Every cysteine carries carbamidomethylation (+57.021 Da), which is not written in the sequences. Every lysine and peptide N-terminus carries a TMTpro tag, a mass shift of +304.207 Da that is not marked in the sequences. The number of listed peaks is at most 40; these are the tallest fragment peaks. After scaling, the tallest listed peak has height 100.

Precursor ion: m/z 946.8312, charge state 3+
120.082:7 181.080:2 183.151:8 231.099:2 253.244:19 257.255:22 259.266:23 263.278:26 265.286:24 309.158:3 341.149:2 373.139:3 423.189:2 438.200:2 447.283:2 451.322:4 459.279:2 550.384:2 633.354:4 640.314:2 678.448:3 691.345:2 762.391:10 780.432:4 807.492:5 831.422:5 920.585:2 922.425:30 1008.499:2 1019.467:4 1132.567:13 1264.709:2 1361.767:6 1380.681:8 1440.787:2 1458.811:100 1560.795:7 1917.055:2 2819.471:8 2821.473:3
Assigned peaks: 451.322: y1, 550.384: y2, 678.448: y3, 807.492: y4, 920.585: y5, 1264.709: y9, 1361.767: y10, 1458.811: y11, 780.432: y12++, 1917.055: y15, 447.283: b2, 633.354: b4, 762.391: b5, 922.425: b6, 1019.467: b7, 1132.567: b8, 1380.681: b10, 1440.787: y11-H2O, 231.099: ET internal, 309.158: PPGG internal, 341.149: PGGE internal, 438.200: PPGGE internal, 120.082: imm(F)
Suggested sequence: AAGEECPLFTPPGGETLEQVK (confidence 0.99)
Mods: only the fixed ones
Elemental formula: C113[13C]14H202N26[15N]4O40S
Mass error: -1.7 ppm
Protein match: Fructose-2,6-bisphosphatase TIGAR (Tigar, G3GUK0)
Species: Cricetulus griseus
Order not shown by the fragments: A1-A2, G3-E4, G13-T16

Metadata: organism=Cricetulus griseus. Recorded for this sample: run type: fraction series; strain: CHO-K1 GS; material: cells; extract: tryptic peptides, high pH reversed-phase fraction; fraction: fraction 2. Peptides were generated by digestion with trypsin. These spectra were measured on timsTOF Pro.